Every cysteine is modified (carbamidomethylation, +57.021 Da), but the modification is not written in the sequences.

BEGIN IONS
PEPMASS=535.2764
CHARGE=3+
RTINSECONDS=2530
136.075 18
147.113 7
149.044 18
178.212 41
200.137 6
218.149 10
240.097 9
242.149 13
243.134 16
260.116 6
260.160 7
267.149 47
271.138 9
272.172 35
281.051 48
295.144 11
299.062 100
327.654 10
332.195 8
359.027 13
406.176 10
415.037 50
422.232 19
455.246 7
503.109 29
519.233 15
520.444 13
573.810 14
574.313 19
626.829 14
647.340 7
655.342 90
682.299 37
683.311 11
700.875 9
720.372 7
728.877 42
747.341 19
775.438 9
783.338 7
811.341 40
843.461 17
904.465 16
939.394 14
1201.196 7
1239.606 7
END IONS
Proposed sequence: FFYK[+114.0429]EKESVNAK [98%]
Modified residues: a diglycine remnant of ubiquitin on K4; Molecular formula: C74H110N18O22; Theoretical neutral mass: 1602.8042 Da; Bonds covered: 9 of 11; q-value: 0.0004; Taxon: Homo sapiens; Precursor neutral mass: 1602.807 Da; Stretches of unproven order: E7-V9
Peak identities: y10^2 655.34, a2 267.15, y11^2 728.88, y9^2 iso1 574.31, Y immonium 136.08, y8 904.47, y9^2 573.81, b2 295.14, b4-NH3 683.31, y2 218.15, y7 775.44, y3 332.20, y6 647.34, y11-NH3^2 720.37, y1 147.11

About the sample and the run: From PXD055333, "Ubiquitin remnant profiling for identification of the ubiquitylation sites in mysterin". Origin (species): Homo sapiens. Sample details: strain: HEK293T; material: cells; genotype: mysterin RING finger mutant (H4014N) overexpression; extract: K-ε-GG ubiquitin remnant peptide enrichment. The proteins had been digested by trypsin. Instrument: Orbitrap Fusion Lumos; fragmentation: HCD.